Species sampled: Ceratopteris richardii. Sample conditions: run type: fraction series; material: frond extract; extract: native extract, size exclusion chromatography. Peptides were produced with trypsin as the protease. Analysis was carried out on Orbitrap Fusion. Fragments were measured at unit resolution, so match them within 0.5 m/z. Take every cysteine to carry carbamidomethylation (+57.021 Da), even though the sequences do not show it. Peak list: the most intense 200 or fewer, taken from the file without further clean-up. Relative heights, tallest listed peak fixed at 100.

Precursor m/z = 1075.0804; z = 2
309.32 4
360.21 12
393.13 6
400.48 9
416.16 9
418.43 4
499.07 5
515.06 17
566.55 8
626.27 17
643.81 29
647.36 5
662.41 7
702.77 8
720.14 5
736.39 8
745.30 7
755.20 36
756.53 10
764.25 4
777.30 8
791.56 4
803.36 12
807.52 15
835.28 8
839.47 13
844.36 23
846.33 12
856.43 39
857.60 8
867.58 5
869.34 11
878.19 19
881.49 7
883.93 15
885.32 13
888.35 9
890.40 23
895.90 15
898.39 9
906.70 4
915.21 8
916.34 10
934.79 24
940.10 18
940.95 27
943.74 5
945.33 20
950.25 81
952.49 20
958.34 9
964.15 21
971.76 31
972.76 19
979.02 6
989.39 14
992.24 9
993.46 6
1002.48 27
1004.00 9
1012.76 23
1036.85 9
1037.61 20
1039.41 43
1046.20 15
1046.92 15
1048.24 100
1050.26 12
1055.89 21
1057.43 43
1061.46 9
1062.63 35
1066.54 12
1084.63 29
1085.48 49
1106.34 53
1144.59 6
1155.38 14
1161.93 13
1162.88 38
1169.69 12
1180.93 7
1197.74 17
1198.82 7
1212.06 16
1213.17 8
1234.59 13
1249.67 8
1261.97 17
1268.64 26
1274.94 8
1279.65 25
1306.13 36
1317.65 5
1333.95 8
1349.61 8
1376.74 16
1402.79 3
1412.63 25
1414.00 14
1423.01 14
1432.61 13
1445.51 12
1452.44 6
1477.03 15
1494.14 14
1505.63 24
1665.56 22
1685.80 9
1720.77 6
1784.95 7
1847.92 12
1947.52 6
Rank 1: SYPIYIGSALLDTPELLQR (prob. 99%)
Modifications: none
Share of listed intensity explained: 22%
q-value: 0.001
Protein match: 3-dehydroquinate synthase, chloroplastic (KP509_12G093200, A0A8T2TL65)
Location: 92-110
Residues whose order the peaks leave open: S1-Y2, P3-I6, G7-S8, P14-L16, L17-R19
Marked peaks:
416.16 → y3
755.20 → y6
777.30 → b7-NH3
839.47 → y7-NH3
856.43 → y7
857.60 → y7 iso1
881.49 → b8
950.25 → y17++
952.49 → b9
971.76 → y8
972.76 → y8 iso1
1084.63 → y9
1197.74 → y10
1198.82 → y10 iso1
1268.64 → y11
1376.74 → b13-H2O
1412.63 → y13
1784.95 → y16-NH3